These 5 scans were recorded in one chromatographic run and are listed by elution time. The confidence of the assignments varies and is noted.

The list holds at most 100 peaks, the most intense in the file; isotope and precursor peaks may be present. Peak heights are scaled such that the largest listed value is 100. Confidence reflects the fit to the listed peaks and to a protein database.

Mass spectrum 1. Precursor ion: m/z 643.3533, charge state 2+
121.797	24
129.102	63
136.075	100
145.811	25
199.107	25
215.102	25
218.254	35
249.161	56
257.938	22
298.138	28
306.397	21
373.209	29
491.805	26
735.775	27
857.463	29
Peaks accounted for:
- y3 +PEK, 373.209
- y9, 857.463
- b2 +VD, 215.102
- y1-H2O, 129.102
- b3-H2O, 298.138
Proposed peptide: VDTLVGAGVTPEK [very likely]
Mass error: -0.4 ppm

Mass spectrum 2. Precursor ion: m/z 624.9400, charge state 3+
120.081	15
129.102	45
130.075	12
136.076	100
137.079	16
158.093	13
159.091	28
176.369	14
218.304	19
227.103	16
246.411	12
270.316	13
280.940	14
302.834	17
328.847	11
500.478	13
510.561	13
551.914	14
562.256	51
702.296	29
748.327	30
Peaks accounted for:
- y5, 562.256
- y6 +W, 748.327
- b6, 702.296
- y1-NH3, 158.093
- b2-NH3, 227.103
- immonium Y, 136.076
- immonium W, 159.091
- immonium Y iso1, 137.079
Proposed peptide: KDAEEEPYYWSNEGR [toss-up]

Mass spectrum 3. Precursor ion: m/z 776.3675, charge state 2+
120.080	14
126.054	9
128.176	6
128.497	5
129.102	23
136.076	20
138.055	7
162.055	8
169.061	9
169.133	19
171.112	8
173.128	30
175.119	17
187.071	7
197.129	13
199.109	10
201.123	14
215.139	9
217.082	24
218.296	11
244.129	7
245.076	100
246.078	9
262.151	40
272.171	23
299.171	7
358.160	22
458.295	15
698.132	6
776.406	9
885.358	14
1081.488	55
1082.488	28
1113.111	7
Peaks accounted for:
- y1 +R, 175.119
- y2 +S, 262.151
- y10, 1081.488
- b2 +DE, 245.076
- b3 +L, 358.160
- a2, 217.082
- internal PV-CO, 169.133
- internal PV, 197.129
- immonium Y, 136.076
- b2 iso1, 246.078
- y10 iso1, 1082.488
Proposed peptide: DELLPVSNSYGDSR [very likely]
Mass error: -0.5 ppm

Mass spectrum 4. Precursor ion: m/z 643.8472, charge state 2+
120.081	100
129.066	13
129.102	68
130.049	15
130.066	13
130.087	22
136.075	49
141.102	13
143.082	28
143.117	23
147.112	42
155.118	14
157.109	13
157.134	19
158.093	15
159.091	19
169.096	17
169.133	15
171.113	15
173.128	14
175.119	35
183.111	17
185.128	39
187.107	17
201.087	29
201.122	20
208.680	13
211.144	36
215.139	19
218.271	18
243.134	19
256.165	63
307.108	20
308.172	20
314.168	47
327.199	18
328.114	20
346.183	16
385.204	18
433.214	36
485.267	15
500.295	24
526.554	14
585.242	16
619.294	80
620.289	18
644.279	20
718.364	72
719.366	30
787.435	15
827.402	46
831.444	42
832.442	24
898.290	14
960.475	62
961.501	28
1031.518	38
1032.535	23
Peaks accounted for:
- y1 +R, 175.119
- y3 +GN, 346.183
- y4 +S, 433.214
- y5 +W, 619.294
- y6 +V, 718.364
- y7 +L, 831.444
- y9 +AE, 1031.518
- b2 +AA, 143.082
- b3 +L, 256.165
- b4 +A, 327.199
- y1-H2O, 157.109
- y1-NH3, 158.093
- internal LAE, 314.168
- immonium W, 159.091
- y6 iso1, 719.366
- y7 iso1, 832.442
Proposed peptide: AALAELVWSGNR [near certain]
Mass error: +1.5 ppm

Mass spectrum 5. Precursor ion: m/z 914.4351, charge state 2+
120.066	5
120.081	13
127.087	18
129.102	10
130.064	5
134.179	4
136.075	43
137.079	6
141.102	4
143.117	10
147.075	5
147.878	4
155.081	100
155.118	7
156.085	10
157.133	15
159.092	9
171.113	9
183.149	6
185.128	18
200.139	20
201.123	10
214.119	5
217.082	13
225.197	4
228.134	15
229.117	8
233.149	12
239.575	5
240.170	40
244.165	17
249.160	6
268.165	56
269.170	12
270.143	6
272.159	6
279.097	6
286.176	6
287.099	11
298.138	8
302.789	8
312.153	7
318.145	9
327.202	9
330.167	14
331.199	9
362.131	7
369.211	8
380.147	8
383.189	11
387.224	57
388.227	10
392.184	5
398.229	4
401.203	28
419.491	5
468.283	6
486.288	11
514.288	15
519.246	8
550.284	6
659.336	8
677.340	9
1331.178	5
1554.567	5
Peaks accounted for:
- y1 +T, 120.066
- y2 +I, 233.149
- y4 +PG, 387.224
- y5 +Y, 550.284
- b2 +AL, 185.128
- b3 +T, 286.176
- b4 +D, 401.203
- b5 +L, 514.288
- y3-H2O, 272.159
- y4-H2O, 369.211
- b3-H2O, 268.165
- b4-H2O, 383.189
- b6-H2O, 659.336
- a2, 157.133
- a5, 486.288
- internal NGD, 287.099
- internal LTD-H2O, 312.153
- internal YPG, 318.145
- internal LTD, 330.167
- internal YDT, 380.147
- internal DLY, 392.184
- immonium Y, 136.075
- immonium Y iso1, 137.079
- b3-H2O iso1, 269.170
- y4 iso1, 388.227
Proposed peptide: ALTDLYDTVNGDYPGIT [near certain]
Mass error: -1.0 ppm

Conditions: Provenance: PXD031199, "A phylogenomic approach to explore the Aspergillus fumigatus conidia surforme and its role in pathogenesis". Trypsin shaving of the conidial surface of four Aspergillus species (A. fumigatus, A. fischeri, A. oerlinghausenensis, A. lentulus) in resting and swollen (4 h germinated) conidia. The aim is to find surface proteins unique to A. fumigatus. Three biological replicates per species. Experimental condition: material: conidial surface peptides (trypsin shaving); medium: potato dextrose agar. Digestion of the proteins employed trypsin. Recorded on Q Exactive HF.